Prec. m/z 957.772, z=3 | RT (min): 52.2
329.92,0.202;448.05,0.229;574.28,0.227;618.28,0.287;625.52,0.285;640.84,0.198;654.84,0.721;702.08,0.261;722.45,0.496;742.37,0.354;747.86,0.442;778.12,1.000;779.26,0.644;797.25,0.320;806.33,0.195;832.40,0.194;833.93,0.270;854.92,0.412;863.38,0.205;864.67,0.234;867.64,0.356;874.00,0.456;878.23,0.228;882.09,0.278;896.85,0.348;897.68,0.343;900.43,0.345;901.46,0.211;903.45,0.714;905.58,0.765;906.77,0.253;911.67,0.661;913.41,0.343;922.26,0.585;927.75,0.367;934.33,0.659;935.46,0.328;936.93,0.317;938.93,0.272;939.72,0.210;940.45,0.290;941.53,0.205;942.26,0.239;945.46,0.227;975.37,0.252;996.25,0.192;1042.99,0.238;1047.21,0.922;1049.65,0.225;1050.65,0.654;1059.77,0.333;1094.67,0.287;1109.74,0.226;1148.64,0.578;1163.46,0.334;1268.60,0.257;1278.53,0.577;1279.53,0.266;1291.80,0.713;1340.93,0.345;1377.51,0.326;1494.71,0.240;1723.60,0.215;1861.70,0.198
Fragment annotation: 618.28 (y5+), 778.12 (y6+), 934.33 (y8+), 1163.46 (y10+), 1278.53 (y11+), 1377.51 (y12+), 1723.60 (y15+), 1109.74 (y20++), 1148.64 (b11+), 1494.71 (b14+), 747.86 (b14++), 797.25 (b15++), 854.92 (b16++), 1047.21 (b20++), 1291.80 (b24++), 832.40 (b8-NH3+), 911.67 (y16++ or b17++), 1049.65 (b10+ or y9+), 779.26 (y6+ isotope), 935.46 (y8+ isotope), 1279.53 (y11+ isotope)
Candidates:
1. QQPVAEPVAEVC(+57.02)ADVDNDGVC(+57.02)DNVDR	0.90
Mods: carbamidomethylation on C12 and carbamidomethylation on C21
Calculated mass: 2870.2447 Da
Share of listed intensity explained: 41%
Bond coverage: 9 of 25
Observed mass: 2870.294 Da

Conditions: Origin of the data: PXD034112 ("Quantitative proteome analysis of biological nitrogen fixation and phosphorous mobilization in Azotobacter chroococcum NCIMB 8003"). Sample conditions: organism: Azotobacter chroococcum; strain: NCIMB 8003; material: cells. Proteins were digested with trypsin. These are CID spectra acquired on Orbitrap Fusion. Fragments were measured at unit resolution, so match them within 0.5 m/z.